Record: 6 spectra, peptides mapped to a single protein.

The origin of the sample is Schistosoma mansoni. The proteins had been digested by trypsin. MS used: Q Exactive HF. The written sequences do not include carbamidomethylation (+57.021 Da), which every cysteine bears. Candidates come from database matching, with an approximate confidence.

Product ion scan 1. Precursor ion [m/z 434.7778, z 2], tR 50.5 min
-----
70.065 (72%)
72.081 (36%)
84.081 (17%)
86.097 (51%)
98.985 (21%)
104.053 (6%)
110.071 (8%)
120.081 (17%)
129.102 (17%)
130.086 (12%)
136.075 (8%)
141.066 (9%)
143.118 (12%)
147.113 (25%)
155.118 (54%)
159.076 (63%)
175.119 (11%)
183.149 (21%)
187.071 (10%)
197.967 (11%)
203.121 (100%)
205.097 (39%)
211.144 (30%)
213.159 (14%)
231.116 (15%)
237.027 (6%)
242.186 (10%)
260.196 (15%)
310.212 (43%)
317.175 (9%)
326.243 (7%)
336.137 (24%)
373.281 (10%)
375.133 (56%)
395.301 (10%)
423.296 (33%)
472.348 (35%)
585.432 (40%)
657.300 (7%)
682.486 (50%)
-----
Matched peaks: 147.113 is y1 | 260.196 is y2 | 373.281 is y3 | 472.348 is y4 | 585.432 is y5 | 682.486 is y6 | 187.071 is b2 | 129.102 is y1-H2O | 130.086 is y1-NH3 | 242.186 is y2-H2O | 159.076 is a2 | 183.149 is int(PL-CO) | 211.144 is int(PL) | 213.159 is int(LV) | 310.212 is int(PLV) | 326.243 is int(LVI) | 423.296 is int(PLVI) | 70.065 is immonium P | 72.081 is immonium V | 84.081 is immonium K-NH3 | 86.097 is immonium L/I
Proposed peptide: DAPLVIIK
How sure: 0.99
Other possibilities: none in contention

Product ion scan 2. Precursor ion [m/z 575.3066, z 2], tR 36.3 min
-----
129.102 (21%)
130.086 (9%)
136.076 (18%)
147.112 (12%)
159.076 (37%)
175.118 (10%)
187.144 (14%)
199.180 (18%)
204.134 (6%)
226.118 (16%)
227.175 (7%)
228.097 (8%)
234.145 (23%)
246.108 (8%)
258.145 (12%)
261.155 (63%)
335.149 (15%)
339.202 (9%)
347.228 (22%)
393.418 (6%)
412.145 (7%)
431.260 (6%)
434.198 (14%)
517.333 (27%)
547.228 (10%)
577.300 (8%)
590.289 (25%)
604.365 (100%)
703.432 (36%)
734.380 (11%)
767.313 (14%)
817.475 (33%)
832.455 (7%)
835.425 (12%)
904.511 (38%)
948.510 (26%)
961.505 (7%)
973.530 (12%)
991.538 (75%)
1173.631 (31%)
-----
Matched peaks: 147.112 is y1 | 234.145 is y2 | 347.228 is y3 | 517.333 is y5 | 604.365 is y6 | 703.432 is y7 | 817.475 is y8 | 904.511 is y9 | 991.538 is y10 | 159.076 is b2 | 246.108 is b3 | 129.102 is y1-H2O | 130.086 is y1-NH3 | 973.530 is y10-H2O | 228.097 is b3-H2O | 199.180 is int(IL-CO) | 227.175 is int(IL) | 258.145 is int(SGI)
Proposed peptide: SASSNVSGILSK
How sure: 0.99
Other possibilities: none in contention

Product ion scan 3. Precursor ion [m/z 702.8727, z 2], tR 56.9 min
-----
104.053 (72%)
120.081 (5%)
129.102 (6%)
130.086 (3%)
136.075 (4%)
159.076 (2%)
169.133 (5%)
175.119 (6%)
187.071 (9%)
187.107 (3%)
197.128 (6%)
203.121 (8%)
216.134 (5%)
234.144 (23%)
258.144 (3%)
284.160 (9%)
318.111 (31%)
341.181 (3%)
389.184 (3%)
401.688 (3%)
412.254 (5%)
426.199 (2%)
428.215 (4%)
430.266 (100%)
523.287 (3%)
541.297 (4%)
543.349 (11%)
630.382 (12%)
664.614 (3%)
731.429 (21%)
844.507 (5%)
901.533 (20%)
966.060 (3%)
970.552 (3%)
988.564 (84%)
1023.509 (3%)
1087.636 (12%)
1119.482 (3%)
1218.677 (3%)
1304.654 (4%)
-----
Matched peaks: 234.144 is y2 | 430.266 is y4 | 543.349 is y5 | 630.382 is y6 | 731.429 is y7 | 844.507 is y8 | 901.533 is y9 | 988.564 is y10 | 1087.636 is y11 | 1218.677 is y12 | 187.071 is b2 | 318.111 is b3 | 129.102 is y1-H2O | 130.086 is y1-NH3 | 216.134 is y2-H2O | 412.254 is y4-H2O | 970.552 is y10-H2O | 159.076 is a2 | 169.133 is int(PV-CO) | 187.107 is int(VS) | 197.128 is int(PV) | 258.144 is int(SGL) | 284.160 is int(PVS) | 104.053 is immonium M
Proposed peptide: ADMVSGLTSLPVSK
How sure: 0.99
Other possibilities: none in contention

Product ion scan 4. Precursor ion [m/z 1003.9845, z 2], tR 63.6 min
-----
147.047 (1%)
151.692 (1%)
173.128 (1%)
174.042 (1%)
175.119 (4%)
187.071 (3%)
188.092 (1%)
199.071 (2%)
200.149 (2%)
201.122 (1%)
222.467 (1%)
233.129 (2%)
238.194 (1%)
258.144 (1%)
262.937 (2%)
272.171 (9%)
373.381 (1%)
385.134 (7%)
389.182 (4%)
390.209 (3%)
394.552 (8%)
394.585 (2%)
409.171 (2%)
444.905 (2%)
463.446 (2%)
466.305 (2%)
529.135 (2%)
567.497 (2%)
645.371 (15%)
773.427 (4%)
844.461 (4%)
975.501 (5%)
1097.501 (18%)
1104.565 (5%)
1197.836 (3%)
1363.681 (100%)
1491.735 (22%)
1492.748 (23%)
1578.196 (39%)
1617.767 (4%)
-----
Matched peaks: 175.119 is y1 | 272.171 is y2 | 645.371 is y5 | 773.427 is y6 | 844.461 is y7 | 975.501 is y8 | 1363.681 is y11 | 1491.735 is y13 | 187.071 is b2 | 385.134 is b4-H2O | 173.128 is int(SI-CO) | 201.122 is int(SI) | 258.144 is int(SIG) | 389.182 is int(PYQ) | 1492.748 is y13 M+1
Proposed peptide: DAESIGAPYQMAQPLYPR
How sure: 0.99
Other possibilities: none in contention

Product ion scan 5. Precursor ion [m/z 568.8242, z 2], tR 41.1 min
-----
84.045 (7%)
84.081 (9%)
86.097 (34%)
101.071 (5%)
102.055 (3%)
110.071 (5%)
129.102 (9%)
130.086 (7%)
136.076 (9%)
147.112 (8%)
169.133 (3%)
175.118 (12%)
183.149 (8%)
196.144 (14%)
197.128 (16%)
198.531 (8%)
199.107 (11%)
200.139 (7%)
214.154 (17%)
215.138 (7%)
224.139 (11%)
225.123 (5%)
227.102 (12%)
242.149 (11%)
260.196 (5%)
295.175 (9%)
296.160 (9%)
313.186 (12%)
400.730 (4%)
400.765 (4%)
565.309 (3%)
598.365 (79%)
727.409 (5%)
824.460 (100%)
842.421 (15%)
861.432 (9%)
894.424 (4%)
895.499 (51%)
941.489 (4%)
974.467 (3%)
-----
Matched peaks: 175.118 is y1 | 598.365 is y6 | 727.409 is y7 | 824.460 is y8 | 895.499 is y9 | 242.149 is b2 | 313.186 is b3 | 224.139 is b2-H2O | 225.123 is b2-NH3 | 295.175 is b3-H2O | 296.160 is b3-NH3 | 101.071 is a1 | 214.154 is a2 | 199.107 is int(PE-CO) | 227.102 is int(PE) | 84.045 is immonium E-H2O | 86.097 is immonium L/I | 102.055 is immonium E
Proposed peptide: QLAPEPGGVLR
How sure: 0.99
Other possibilities: none in contention

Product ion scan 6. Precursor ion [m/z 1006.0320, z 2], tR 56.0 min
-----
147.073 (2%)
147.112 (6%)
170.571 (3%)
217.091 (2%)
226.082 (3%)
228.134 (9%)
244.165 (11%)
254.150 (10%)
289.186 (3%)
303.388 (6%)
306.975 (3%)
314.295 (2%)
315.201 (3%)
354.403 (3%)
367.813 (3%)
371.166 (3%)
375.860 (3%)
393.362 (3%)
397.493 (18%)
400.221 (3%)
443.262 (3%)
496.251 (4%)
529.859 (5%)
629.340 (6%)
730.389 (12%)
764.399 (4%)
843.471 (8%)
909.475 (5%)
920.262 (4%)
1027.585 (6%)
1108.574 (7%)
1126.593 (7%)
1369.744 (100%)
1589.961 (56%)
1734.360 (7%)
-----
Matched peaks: 147.112 is y1 | 244.165 is y2 | 315.201 is y3 | 443.262 is y4 | 629.340 is y5 | 730.389 is y6 | 843.471 is y7 | 1027.585 is y9 | 1369.744 is y13 | 400.221 is b4 | 254.150 is b3-H2O | 496.251 is b5-H2O | 228.134 is int(VQ) | 371.166 is int(QNQ)
Proposed peptide: ATVQNQPSGTALLTWQAPK
How sure: 0.99
Other possibilities: none in contention

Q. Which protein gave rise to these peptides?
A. Titin (A0A5K4F423).